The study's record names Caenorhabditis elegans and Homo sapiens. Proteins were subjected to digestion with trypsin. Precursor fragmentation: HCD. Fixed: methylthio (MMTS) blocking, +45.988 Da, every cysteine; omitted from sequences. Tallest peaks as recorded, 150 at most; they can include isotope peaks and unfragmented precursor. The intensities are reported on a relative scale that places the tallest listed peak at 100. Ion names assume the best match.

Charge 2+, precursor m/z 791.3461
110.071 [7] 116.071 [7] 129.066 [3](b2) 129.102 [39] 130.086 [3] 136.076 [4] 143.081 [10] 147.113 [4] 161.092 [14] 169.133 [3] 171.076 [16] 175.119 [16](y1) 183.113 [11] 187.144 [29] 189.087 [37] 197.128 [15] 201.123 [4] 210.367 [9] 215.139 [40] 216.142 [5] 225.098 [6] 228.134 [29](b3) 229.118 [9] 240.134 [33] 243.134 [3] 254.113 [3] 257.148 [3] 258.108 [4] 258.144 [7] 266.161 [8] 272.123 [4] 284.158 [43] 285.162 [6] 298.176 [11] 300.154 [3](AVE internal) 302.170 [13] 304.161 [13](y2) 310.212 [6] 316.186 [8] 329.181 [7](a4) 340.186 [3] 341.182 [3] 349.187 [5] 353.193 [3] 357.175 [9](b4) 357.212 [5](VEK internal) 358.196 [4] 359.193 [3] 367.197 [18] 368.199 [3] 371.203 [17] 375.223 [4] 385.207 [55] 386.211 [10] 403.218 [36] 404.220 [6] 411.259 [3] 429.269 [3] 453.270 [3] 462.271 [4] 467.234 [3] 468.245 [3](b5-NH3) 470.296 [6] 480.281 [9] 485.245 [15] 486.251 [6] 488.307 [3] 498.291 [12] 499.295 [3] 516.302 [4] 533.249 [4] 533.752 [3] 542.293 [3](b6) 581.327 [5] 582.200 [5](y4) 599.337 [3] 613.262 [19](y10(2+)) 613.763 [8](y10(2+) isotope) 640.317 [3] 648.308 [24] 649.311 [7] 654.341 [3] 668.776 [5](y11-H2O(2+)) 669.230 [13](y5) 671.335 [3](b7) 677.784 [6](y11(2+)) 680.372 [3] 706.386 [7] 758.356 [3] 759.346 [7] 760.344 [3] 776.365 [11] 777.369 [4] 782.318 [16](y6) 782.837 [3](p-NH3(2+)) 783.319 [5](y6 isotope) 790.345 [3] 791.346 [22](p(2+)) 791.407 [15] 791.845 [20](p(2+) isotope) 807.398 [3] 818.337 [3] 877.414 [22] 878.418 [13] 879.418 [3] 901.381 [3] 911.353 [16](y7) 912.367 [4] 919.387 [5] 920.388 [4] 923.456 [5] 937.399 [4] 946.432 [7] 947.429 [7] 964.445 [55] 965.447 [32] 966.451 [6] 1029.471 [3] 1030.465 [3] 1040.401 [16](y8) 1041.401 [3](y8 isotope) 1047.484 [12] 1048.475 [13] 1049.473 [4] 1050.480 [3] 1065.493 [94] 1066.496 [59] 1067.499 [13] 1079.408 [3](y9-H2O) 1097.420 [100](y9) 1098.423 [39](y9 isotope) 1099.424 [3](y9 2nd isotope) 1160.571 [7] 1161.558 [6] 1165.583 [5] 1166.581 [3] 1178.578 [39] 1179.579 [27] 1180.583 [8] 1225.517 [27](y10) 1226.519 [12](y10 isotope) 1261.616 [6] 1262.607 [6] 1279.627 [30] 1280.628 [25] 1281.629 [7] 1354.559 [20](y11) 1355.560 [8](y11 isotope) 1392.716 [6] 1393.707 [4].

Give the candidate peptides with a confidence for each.
GAVEKGEELSCEER
Posterior probability: 99%
Lower-ranked matches: none in contention

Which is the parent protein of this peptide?
14-3-3 protein sigma (SFN, P31947, Homo sapiens), residues 28 to 41.

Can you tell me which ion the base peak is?
The identity of the m/z 1097.420 peak is y9: the last 9 residues (GEELSCEER), charge 1+.

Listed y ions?
y1, y2, y4, y5, y6, y7, y8, y9, y10 and y11.